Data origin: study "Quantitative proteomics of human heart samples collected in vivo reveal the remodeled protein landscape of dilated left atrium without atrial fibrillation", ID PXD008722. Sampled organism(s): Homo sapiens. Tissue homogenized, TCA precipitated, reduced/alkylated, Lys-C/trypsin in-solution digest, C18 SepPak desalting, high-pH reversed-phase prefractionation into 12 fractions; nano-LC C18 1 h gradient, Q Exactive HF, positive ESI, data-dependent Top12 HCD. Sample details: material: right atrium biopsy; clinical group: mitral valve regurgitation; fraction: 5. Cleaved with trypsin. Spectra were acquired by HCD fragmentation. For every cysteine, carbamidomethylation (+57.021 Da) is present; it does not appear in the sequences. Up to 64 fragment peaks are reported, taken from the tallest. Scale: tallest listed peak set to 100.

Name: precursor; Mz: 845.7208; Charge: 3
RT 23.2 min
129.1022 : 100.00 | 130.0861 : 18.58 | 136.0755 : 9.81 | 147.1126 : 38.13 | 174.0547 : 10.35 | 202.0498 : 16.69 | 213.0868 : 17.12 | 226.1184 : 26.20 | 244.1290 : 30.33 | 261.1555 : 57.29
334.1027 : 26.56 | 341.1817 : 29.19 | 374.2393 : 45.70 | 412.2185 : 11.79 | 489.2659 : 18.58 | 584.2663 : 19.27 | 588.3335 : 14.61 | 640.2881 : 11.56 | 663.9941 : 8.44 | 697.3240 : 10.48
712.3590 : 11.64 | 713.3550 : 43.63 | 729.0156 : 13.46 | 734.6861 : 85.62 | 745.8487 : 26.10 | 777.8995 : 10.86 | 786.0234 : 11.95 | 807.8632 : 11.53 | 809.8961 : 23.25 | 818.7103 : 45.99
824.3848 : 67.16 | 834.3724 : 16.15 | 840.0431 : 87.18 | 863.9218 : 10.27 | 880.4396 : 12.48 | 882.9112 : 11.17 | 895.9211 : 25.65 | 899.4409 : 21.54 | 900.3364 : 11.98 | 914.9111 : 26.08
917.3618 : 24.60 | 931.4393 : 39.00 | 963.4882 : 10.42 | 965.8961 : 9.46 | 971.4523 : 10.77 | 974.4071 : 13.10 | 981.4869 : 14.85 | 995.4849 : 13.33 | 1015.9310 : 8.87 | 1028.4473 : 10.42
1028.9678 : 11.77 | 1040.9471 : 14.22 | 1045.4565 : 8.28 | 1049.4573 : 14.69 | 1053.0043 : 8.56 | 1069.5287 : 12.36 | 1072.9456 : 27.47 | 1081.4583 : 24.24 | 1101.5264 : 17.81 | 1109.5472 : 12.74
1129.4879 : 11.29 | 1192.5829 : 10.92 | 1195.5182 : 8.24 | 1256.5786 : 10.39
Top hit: W(diox)DPDKAGDKPHM(ox)QTYEVDLNK [90%]
Chemical formula: C109H163N29O39S
Calculated monoisotopic mass: 2534.1384 Da
Mass error: +0.9 ppm
Intensity explained: 77%
Species: Homo sapiens
Residues the ladder does not order: W1-D2, G7-D8, Y15-E16
Identified fragments: y1-H2O+ 129.1022; parent-NH3+++ 840.0431; y19+++ 734.6861; parent-CH4SO+++ 824.3848; y2+ 261.1555; y3+ 374.2393; y16++ 931.4393; y1+ 147.1126; y2-NH3+ 244.1290; int. PDK 341.1817; b18-NH3++ 1072.9456; b2+ 334.1027; y12++ 745.8487; y15++ 895.9211; b8+ 917.3618; b18++ 1081.4583; y13++ 809.8961; y16-CH4SO++ 899.4409; int. PDKAGD 584.2663; y1-NH3+ 130.0861; y4+ 489.2659; y19++ 1101.5264; int. DP 213.0868; y8+ 981.4869; y5+ 588.3335; y17++ 995.4849; b16++ 974.4071; y9+ 1109.5472; y7+ 880.4396; y19-CH4SO++ 1069.5287; b8-NH3+ 900.3364; int. PDKA 412.2185; b11++ 640.2881; b19-NH3++ 1129.4879; y10-CH4SO+ 1192.5829; y13-CH4SO++ 777.8995; y11++ 697.3240; y17-CH4SO++ 963.4882; y10+ 1256.5786; y15-CH4SO++ 863.9218; Imm-Y 136.0755; b16-NH3++ 965.8961; y18++ 1053.0043; b9+ 1045.4565